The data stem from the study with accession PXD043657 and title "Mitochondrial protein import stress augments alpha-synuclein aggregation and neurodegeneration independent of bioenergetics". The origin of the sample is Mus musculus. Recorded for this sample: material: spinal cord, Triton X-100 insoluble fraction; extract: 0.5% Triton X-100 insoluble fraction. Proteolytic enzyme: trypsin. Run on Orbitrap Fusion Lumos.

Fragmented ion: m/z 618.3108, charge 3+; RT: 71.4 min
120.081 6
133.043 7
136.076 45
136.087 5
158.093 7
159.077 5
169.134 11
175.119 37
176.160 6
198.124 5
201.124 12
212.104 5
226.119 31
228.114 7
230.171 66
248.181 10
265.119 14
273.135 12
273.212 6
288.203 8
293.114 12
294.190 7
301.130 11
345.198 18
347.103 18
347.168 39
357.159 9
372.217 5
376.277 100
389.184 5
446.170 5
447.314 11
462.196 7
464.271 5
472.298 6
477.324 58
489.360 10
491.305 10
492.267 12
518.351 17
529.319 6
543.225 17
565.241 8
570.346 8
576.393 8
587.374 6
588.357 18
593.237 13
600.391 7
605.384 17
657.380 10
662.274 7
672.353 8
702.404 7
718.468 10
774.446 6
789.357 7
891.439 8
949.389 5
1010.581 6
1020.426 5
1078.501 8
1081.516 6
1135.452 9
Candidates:
1. YEYHPVC[Carbamidomethyl]ADLQTK[TMT6plex], probability 0.99
Elemental formula: C80[13C]4H126N19[15N]O25S | Monoisotopic mass: 1851.9028 Da | Explained intensity: 52% | Bonds covered: 9 of 12 | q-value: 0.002 | Taxon: Mus musculus | Precursor neutral mass: 1851.911 Da
Fragment assignments:
120.081 6 n/a
133.043 7 imm. C(cam)
136.076 45 imm. Y
136.087 5 n/a
158.093 7 n/a
159.077 5 n/a
169.134 11 n/a
175.119 37 n/a
176.160 6 n/a
198.124 5 n/a
201.124 12 n/a
212.104 5 n/a
226.119 31 n/a
228.114 7 n/a
230.171 66 whole tag
248.181 10 n/a
265.119 14 a2
273.135 12 n/a
273.212 6 n/a
288.203 8 n/a
293.114 12 b2
294.190 7 y3-H2O^2+
301.130 11 n/a
345.198 18 n/a
347.103 18 internal C[Carbamidomethyl]AD
347.168 39 n/a
357.159 9 internal PVC[Carbamidomethyl]
372.217 5 n/a
376.277 100 y1
389.184 5 n/a
446.170 5 internal VC[Carbamidomethyl]AD
447.314 11 n/a
462.196 7 n/a
464.271 5 n/a
472.298 6 n/a
477.324 58 y2
489.360 10 n/a
491.305 10 n/a
492.267 12 n/a
518.351 17 n/a
529.319 6 n/a
543.225 17 internal PVC[Carbamidomethyl]AD
565.241 8 a4
570.346 8 n/a
576.393 8 n/a
587.374 6 y3-H2O
588.357 18 y3-NH3
593.237 13 b4
600.391 7 n/a
605.384 17 y3
657.380 10 n/a
662.274 7 n/a
672.353 8 n/a
702.404 7 n/a
718.468 10 y4
774.446 6 n/a
789.357 7 b6
891.439 8 n/a
949.389 5 b7
1010.581 6 n/a
1020.426 5 b8
1078.501 8 n/a
1081.516 6 n/a
1135.452 9 b9